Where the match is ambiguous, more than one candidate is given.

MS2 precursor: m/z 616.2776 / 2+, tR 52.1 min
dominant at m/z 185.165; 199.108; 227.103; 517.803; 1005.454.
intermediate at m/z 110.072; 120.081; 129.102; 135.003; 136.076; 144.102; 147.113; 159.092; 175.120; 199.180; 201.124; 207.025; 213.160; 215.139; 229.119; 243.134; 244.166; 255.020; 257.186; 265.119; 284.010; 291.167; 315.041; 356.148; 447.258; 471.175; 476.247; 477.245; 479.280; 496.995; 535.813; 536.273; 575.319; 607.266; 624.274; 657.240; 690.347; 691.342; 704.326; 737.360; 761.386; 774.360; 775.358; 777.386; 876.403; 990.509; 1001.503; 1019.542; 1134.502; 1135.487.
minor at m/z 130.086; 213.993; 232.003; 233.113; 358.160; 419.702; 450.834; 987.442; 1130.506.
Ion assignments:
147.11 y1 +K
291.17 y3 +GS
476.25 y5 +GQ
575.32 y6 +V
690.35 y7 +D
761.39 y8 +A
876.40 y9 +D
1005.45 y10 +E
1134.50 y11 +E
227.10 b2 +PE
356.15 b3 +E
471.18 b4 +D
657.24 b6 +AD
129.10 y1-H2O
130.09 y1-NH3
987.44 y10-H2O
199.11 a2
607.27 precursor-H2O 2+
Ranked matches:
* PEEDADVGQGSK: 99%
Modified residues: none
Chemical formula: C49H78N14O23
Monoisotopic mass: 1230.5364 Da
Intensity explained: 37%
Bond coverage: 9 of 11
Precursor neutral mass: 1230.541 Da

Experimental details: In terms of species, the sample is from Homo sapiens. Method used for fragmentation: HCD.